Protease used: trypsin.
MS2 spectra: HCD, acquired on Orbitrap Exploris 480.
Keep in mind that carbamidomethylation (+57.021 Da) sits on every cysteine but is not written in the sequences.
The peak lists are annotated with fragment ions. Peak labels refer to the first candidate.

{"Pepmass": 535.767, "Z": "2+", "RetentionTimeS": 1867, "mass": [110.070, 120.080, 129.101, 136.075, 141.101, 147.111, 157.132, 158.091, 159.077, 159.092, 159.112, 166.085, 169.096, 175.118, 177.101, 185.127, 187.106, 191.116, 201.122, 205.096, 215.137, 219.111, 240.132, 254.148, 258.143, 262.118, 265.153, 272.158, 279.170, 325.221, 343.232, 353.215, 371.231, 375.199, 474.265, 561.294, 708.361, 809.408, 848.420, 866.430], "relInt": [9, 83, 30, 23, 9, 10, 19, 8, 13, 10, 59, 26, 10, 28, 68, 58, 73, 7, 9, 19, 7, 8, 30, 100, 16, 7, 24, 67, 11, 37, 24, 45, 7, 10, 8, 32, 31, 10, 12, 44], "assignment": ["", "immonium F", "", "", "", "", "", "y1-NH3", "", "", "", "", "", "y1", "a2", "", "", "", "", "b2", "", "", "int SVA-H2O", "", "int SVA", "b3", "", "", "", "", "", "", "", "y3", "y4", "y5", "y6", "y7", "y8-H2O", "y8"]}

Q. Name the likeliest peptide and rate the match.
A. GFGTFSVAER
How sure: confident, 99%
Other contenders: none

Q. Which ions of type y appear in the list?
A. y1, y3, y4, y5, y6, y7 and y8.